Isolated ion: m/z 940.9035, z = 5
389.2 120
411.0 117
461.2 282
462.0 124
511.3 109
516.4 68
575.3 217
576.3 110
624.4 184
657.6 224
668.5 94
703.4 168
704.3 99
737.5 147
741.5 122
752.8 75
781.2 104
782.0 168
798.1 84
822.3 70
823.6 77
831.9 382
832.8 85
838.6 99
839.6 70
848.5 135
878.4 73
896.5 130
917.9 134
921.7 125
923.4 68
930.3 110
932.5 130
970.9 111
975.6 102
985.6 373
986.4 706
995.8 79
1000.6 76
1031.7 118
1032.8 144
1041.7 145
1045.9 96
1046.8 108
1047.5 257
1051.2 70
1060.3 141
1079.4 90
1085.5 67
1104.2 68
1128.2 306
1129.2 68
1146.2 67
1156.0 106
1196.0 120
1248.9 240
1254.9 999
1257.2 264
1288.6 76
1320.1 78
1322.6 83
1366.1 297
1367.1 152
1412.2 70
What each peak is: y3 = 389.2 | y5 = 575.3 | y6 = 703.4 | y8 = 932.5 | y13^2+ = 752.8 | y15^2+ = 831.9 | y16^2+ = 896.5 | y18^2+ = 975.6 | y22^2+ = 1196.0 | y24^2+ = 1288.6 | y26^2+ = 1366.1 | b3 = 511.3 | b4 = 624.4 | b5 = 737.5 | b6 = 838.6 | b14^2+ = 985.6 | b18^2+ = 1156.0 | b7-18 = 921.7 | y5 M+1 = 576.3 | y6 M+1 = 704.3
Putative IDs:
- (+229.16)-APILITTPMVQSMK(+229.16)PGSVIVDLASETGGNC(+57.02)QLTQQGETIR selected as M+1 0.85
Calculated monoisotopic mass: 4698.4800 Da
Intensity explained: 32%
Cleavages seen: 15 of 39
Protein: NAD(P) transhydrogenase, mitochondrial (PAPYR_8461, B0F474)
Taxon: Paratrimastix pyriformis
Measured neutral mass: 4699.481 Da (M+1 peak)
Residues whose order the peaks leave open: A1-I3, T7-K14, P15-G16, S17-V18, I19-L22, A23-S24, T26-G27, G28-L32, T33-Q34, G36-E37, T38-R40

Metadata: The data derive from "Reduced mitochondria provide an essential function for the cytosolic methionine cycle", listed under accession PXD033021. Material from Paratrimastix pyriformis was analysed. The sample: material: cells; tmt channels: differential centrifugation subcellular fractions (LOPIT). Protein cleavage by trypsin. Note that the data were acquired on Orbitrap Fusion with CID fragmentation. Low-resolution MS/MS; allow 0.5 m/z on fragment masses.